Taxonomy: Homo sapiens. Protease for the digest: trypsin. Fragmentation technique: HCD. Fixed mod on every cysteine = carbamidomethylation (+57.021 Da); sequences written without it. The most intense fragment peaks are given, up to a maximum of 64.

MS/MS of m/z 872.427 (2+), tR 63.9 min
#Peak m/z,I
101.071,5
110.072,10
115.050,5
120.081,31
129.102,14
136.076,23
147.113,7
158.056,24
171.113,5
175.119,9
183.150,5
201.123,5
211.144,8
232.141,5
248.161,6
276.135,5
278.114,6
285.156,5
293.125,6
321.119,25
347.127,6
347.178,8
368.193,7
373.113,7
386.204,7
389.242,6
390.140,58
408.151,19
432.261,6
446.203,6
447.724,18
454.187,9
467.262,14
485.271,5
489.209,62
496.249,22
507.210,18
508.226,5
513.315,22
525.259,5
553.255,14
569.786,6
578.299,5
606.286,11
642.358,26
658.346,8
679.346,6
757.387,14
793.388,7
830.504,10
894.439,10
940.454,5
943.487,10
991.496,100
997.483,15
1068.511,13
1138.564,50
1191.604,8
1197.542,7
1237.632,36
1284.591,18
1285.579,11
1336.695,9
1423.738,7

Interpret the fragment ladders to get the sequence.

For the precursor at m/z 872.427 in charge state 2+, the neutral mass is 1742.839 Da.

y ladder (C-terminus first), start = water + proton (19.018):
y1 175.119: +156.101 = R
y2 232.141: +57.022 = G
y(n) 513.315: +281.174 = an unassigned stretch
y(n) 642.358: +129.043 = E
y(n) 757.387: +115.029 = D
y(n) 894.439: +137.052 = H
y(n) 991.496: +97.057 = P
y(n) 1138.564: +147.068 = F
y(n) 1237.632: +99.068 = V
y(n) 1336.695: +99.063 = V
y(n) 1423.738: +87.043 = S
Step from the last y ion to MH+: 320.11 = an unassigned stretch

b ions in order from the N-terminus, measured from a proton (1.007):
b1 158.056: +157.049 = N with the terminal +43.01
b2 321.119: +163.063 = Y
b3 408.151: +87.032 = S
b5 606.286: +198.135 = possibly V + V

So far the sequence reads [+43.0058]-NYSVVFPHDE<281.174>GR, with masses in place of the unread parts.

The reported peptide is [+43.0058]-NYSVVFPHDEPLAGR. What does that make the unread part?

PLA weighs 281.174, for the gap of 281.174.
Whole peptide: calculated 1742.838 Da, measured 1742.839.

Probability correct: 0.99
Annotated peaks: 110.072 (imm H), 120.081 (imm F), 136.076 (imm Y), 158.056 (b1), 175.119 (y1), 183.150 (internal-PL-CO), 211.144 (internal-PL), 232.141 (y2), 293.125 (a2), 321.119 (b2), 390.140 (b3-H2O), 408.151 (b3), 447.724 (y8++), 489.209 (b4-H2O), 496.249 (y9++), 513.315 (y5), 569.786 (y10++), 606.286 (b5), 642.358 (y6), 757.387 (y7), 894.439 (y8), 991.496 (y9), 1138.564 (y10), 1237.632 (y11), 1336.695 (y12), 1423.738 (y13)